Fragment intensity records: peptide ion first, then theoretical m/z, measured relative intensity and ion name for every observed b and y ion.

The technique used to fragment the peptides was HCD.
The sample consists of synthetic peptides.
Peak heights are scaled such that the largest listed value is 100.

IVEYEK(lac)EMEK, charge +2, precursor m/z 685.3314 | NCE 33
1157.5031; 100 y8 | 1028.4604; 54 y7 | 213.1598; 48 b2
736.3546; 33 y5 | 865.3972; 28 y6 | 536.2385; 22 y4
1256.5715; 22 y9 | 407.1959; 20 y3 | 147.1128; 17 y1
342.2024; 10 b3 | 276.1554; 6 y2 | 514.7339; 3 y7^2+

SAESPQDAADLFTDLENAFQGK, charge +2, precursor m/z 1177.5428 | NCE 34
1269.6110; 100 y11 | 1122.5426; 84 y10 | 479.2613; 80 y4
664.3413; 75 y6 | 1497.7220; 58 y13 | 906.4680; 55 y8
332.1928; 50 y3 | 1382.6951; 50 y12 | 204.1343; 49 y2
159.0764; 48 b2 | 1568.7592; 45 y14 | 1021.4949; 43 y9
550.2984; 42 y5 | 288.1190; 38 b3 | 793.3839; 35 y7
990.4709; 23 y18^2+ | 1754.8231; 23 y16 | 1639.7963; 19 y15
375.1510; 15 b4 | 786.3264; 15 b8 | 147.1128; 13 y1
1979.9346; 12 y18 | 1085.4746; 9 b11 | 972.3905; 9 b10
600.2624; 8 b6 | 857.3635; 8 b9 | 715.2893; 8 b7

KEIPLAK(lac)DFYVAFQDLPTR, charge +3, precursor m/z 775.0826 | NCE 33
947.4945; 100 y8 | 876.4574; 83 y7 | 486.3035; 81 y4
175.1190; 61 y1 | 373.2194; 60 y3 | 601.3304; 60 y5
1046.5629; 49 y9 | 1114.6143; 48 b9 | 729.3890; 45 y6
371.2289; 40 b3 | 1277.6776; 29 b10 | 967.5459; 27 b8
1209.6262; 18 y10 | 652.4028; 14 b6 | 852.5189; 11 b7
258.1448; 11 b2 | 581.3657; 10 b5 | 1447.7832; 9 b12
1376.7460; 8 b11 | 468.2816; 6 b4 | 438.7323; 4 y7^2+
276.1666; 4 y2 | 426.7631; 4 b7^2+